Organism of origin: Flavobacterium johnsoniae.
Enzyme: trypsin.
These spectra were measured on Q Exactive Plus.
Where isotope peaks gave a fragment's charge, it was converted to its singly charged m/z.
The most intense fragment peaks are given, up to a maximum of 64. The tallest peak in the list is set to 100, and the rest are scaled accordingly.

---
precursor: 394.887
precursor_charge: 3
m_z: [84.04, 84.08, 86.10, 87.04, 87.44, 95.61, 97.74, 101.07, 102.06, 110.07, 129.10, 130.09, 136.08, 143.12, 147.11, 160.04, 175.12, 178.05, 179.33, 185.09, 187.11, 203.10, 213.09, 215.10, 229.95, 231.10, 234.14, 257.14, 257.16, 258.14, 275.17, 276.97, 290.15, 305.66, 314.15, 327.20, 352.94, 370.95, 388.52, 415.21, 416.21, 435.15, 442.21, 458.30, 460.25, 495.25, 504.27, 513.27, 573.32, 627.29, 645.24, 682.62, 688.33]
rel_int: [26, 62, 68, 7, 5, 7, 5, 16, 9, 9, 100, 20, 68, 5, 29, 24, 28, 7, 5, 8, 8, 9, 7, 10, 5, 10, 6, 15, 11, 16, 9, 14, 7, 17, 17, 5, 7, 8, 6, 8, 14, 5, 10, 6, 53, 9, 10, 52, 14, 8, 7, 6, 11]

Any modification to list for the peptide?
No.

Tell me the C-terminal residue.
Residue: lysine (K).

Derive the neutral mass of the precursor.
First m/z − 1.00728, then × 3: 1181.639 Da.

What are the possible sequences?
TKGEPPIANQK, confident, 99%

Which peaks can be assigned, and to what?
84.04 imm(E-H2O)
84.08 imm(K-NH3)
86.10 imm(L/I)
101.07 imm(Q)
102.06 imm(E)
129.10 y1-H2O
130.09 y1-NH3
147.11 y1
257.14 b5^2
257.16 y2-H2O
258.14 y2-NH3
275.17 y2
305.66 b6^2
416.21 b4
460.25 y4
495.25 b5-H2O
513.27 b5

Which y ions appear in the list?
y1, y2 and y4.

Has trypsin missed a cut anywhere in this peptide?
No cut occurred after K2, so the count is 1.